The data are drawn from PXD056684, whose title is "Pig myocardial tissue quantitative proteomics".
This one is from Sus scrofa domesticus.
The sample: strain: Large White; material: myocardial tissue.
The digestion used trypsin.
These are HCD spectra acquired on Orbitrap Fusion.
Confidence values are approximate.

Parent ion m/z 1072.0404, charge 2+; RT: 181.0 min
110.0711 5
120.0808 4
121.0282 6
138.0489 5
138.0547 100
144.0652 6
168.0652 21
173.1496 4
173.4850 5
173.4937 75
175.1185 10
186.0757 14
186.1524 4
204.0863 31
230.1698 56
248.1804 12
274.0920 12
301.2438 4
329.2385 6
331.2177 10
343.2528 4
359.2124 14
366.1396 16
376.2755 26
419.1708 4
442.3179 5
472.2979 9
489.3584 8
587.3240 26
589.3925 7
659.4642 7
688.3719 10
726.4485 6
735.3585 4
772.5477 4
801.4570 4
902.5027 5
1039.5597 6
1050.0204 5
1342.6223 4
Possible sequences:
1) (+229.16)-ELDTLTTNYQWLC(+57.02)TR (0.99)
Mods: a TMT 6/10/11-plex tag on the N-terminus and carbamidomethylation on C13
Molecular formula: C91[13C]4H148N23[15N]O30S
Theoretical neutral mass: 2142.0618 Da
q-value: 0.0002
Peak labels: 175.12 (y1+), 735.36 (y5+), 1342.62 (y10+), 359.21 (b1+), 472.30 (b2+), 587.32 (b3+), 688.37 (b4+), 801.46 (b5+), 902.50 (b6+), 419.17 (y3-NH3+), 331.22 (a1+), 230.17 (cleaved tag)